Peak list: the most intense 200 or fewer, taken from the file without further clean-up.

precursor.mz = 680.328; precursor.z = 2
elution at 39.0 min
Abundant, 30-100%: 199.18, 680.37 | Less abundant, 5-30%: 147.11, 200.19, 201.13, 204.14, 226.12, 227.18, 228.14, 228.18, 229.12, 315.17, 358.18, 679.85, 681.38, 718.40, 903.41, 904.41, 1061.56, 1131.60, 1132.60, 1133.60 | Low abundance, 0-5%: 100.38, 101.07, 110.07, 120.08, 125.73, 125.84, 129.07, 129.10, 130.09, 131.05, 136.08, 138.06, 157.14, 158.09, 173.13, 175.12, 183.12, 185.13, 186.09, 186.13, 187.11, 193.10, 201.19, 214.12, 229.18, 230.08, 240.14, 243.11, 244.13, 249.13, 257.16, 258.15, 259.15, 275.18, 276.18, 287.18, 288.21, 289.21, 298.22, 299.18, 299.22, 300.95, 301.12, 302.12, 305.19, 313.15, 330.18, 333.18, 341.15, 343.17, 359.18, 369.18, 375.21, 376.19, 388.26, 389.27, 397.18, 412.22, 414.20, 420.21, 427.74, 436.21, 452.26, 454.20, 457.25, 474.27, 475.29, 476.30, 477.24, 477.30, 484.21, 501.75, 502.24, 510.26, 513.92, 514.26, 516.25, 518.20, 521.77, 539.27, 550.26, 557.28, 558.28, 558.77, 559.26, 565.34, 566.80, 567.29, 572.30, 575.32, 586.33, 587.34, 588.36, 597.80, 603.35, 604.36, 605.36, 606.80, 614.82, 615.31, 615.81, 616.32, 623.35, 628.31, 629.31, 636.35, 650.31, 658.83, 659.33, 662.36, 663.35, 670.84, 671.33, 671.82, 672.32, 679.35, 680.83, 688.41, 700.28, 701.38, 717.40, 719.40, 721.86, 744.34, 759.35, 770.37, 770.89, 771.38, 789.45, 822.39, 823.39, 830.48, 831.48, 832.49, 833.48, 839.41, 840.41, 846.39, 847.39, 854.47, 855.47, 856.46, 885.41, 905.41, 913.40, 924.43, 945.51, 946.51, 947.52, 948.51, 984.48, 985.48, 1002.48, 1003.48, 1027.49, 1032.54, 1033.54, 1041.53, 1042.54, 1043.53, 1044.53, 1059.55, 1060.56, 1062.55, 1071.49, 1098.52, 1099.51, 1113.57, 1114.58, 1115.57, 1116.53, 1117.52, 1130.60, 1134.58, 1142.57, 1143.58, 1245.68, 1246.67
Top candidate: (carb)-SLNVGSMAHSEGK
Estimated confidence: 90%
Modified residues: carbamylation on the N-terminus
Bonds covered: 12 of 12
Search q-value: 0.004
Precursor neutral mass: 1358.641 Da
Order not shown by the fragments: none
Interpreted peaks:
147.11: y1
204.14: y2
333.18: y3
420.21: y4
557.28: y5
628.31: y6
759.35: y7
846.39: y8
903.41: y9
1002.48: y10
501.75: y10 2+
1116.53: y11
558.77: y11 2+
615.31: y12 2+
131.05: b1
244.13: b2
358.18: b3
457.25: b4
129.10: y1-H2O
130.09: y1-NH3
186.13: y2-H2O
187.11: y2-NH3
315.17: y3-H2O
885.41: y9-H2O
1098.52: y11-H2O
1099.51: y11-NH3
550.26: y11-NH3 2+
606.80: y12-NH3 2+
226.12: b2-H2O
341.15: b3-NH3
330.18: a3
671.82: prec-NH3 2+
110.07: immonium H
359.18: b3 iso1
502.24: y10 2+ iso1
558.28: y5 iso1
615.81: y12 2+ iso1
616.32: y12 2+ iso2
629.31: y6 iso1
672.32: prec-NH3 2+ iso1
847.39: y8 iso1
904.41: y9 iso1
905.41: y9 iso2
1003.48: y10 iso1

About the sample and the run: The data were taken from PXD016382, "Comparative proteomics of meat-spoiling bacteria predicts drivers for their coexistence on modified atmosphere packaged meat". The sample: material: bacterial cells; medium: meat simulation medium; time: exponential growth phase. The peptides come from proteins digested with trypsin. The instrument was Q Exactive HF-X, and the fragmentation method was HCD.